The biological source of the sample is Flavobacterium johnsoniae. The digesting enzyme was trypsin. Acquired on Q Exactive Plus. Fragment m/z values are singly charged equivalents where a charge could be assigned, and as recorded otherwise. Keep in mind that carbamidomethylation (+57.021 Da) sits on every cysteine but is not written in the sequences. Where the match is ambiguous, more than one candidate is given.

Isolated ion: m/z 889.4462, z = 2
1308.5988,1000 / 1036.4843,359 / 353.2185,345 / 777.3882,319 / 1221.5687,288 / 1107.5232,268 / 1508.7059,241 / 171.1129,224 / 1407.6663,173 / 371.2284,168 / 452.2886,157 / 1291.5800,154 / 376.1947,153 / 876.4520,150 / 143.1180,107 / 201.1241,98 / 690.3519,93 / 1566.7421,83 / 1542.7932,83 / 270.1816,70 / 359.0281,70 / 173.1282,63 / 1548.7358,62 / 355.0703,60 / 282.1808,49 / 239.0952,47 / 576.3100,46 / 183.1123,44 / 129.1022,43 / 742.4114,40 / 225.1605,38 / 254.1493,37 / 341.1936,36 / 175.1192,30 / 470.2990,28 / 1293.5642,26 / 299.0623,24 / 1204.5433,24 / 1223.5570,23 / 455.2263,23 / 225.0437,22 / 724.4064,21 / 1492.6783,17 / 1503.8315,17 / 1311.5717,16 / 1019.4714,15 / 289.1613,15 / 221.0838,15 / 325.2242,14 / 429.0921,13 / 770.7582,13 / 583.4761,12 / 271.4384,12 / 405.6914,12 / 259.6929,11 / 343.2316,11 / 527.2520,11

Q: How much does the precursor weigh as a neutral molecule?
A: 1776.878 Da. Working: subtract the proton mass 1.00728 from the m/z, then multiply by 2.

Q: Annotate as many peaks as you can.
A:
1308.5988: y12
1036.4843: y9
353.2185: b4-H2O
777.3882: y7
1221.5687: y11
1107.5232: y10
1508.7059: y14
171.1129: b2
1407.6663: y13
371.2284: b4
452.2886: b5-H2O
1291.5800: y12-NH3
376.1947: y3
876.4520: y8
143.1180: a2
201.1241: VT internal
690.3519: y6
270.1816: b3
173.1282: VT-CO internal
576.3100: y5
183.1123: VT-H2O internal
742.4114: b8
175.1192: y1
470.2990: b5
1204.5433: y11-NH3
724.4064: b8-H2O
289.1613: y2
343.2316: a4

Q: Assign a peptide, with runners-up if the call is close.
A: {"AVVTVSNACVSNSISNR": "99%"}

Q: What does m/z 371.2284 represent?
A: m/z 371.2284 is identified as b4, representing the first 4 residues (AVVT), charge 1+.

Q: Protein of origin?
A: SprB (sprB, A1E5U5), residues 340 to 356.

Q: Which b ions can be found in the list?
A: b2, b3, b4, b5 and b8.

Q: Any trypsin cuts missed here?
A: None were missed.